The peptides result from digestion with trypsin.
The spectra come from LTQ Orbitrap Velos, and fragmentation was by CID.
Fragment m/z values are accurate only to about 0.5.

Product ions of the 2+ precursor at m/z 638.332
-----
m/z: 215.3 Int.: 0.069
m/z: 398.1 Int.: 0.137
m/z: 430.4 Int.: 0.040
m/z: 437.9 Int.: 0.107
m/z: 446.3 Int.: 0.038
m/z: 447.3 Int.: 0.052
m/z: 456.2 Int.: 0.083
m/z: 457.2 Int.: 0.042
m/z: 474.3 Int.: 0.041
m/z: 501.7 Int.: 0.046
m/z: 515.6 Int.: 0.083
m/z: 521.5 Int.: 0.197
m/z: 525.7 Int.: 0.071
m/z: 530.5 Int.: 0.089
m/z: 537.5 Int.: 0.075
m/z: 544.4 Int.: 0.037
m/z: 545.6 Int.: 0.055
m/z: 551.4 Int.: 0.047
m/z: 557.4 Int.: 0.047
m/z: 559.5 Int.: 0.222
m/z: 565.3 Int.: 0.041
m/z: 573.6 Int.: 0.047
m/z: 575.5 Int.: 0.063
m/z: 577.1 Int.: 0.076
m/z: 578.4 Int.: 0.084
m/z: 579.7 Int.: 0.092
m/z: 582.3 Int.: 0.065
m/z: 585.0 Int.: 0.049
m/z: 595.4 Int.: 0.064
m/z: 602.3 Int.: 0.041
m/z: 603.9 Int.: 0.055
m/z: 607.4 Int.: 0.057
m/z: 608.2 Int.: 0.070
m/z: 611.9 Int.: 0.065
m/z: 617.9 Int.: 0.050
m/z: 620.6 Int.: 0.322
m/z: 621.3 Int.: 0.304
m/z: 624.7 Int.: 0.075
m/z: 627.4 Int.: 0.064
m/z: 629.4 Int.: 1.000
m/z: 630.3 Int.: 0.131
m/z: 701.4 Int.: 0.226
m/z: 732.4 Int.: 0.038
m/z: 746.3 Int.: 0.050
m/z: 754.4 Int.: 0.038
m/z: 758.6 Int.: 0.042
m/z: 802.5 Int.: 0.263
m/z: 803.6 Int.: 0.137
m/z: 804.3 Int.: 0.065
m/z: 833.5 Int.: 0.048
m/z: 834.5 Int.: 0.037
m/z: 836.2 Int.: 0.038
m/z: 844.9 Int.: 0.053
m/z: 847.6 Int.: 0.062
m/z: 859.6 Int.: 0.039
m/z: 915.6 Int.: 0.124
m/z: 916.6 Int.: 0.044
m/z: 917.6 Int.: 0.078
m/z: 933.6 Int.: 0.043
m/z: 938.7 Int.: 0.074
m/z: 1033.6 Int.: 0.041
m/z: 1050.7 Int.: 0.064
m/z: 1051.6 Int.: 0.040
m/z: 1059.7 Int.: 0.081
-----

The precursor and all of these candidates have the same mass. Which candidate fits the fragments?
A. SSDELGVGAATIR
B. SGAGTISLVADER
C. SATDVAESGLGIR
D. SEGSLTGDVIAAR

Answer: D
Tally of matched b and y ions: 1 for A, 1 for B, 6 for C and 9 for D.

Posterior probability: 99%
Matched peaks: 430.4 (y4), 446.3 (a5), 456.2 (b5-H2O), 474.3 (b5), 521.5 (y11-H2O++), 530.5 (y11++), 557.4 (b6-H2O), 575.5 (b6), 627.4 (y6-NH3), 629.4 (precursor-H2O++), 701.4 (y7), 802.5 (y8), 803.6 (y8 isotope), 915.6 (y9), 916.6 (y9 isotope), 1059.7 (y11)